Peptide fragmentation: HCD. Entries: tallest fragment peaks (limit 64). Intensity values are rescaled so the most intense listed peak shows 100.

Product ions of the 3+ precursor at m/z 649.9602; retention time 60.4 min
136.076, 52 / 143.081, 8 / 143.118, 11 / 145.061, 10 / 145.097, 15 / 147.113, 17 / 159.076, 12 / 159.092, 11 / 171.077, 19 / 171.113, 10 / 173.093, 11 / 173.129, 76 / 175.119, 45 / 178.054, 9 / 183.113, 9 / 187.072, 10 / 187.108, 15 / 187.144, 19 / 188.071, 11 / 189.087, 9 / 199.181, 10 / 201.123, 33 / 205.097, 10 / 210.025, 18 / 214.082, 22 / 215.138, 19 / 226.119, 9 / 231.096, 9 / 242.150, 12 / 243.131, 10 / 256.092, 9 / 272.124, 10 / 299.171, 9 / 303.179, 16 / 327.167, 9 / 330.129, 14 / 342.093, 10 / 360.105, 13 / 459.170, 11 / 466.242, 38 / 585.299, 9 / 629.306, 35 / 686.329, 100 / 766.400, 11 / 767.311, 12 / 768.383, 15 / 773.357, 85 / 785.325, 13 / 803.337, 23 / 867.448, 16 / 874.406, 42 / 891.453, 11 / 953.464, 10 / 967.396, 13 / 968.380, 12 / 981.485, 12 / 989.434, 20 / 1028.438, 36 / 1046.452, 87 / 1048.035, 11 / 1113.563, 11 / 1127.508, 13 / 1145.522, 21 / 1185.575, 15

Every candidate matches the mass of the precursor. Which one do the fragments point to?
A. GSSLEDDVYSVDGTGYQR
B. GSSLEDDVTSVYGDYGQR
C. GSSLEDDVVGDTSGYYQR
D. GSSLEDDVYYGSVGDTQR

Answer: C

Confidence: 99%
Assigned peaks: 136.076 immonium Y, 145.061 b2, 171.077 internal-TS-H2O, 173.129 internal-SL-CO, 175.119 y1, 183.113 internal-SL-H2O, 189.087 internal-TS, 201.123 internal-SL, 214.082 b3-H2O, 272.124 internal-VGD, 303.179 y2, 327.167 b4-H2O, 330.129 internal-DDV, 342.093 internal-EDD-H2O, 360.105 internal-EDD, 459.170 internal-EDDV, 466.242 y3, 629.306 y4, 686.329 y5, 773.357 y6, 785.325 b8-H2O, 803.337 b8, 874.406 y7, 989.434 y8, 1028.438 y9-H2O, 1046.452 y9, 1127.508 y10-H2O, 1145.522 y10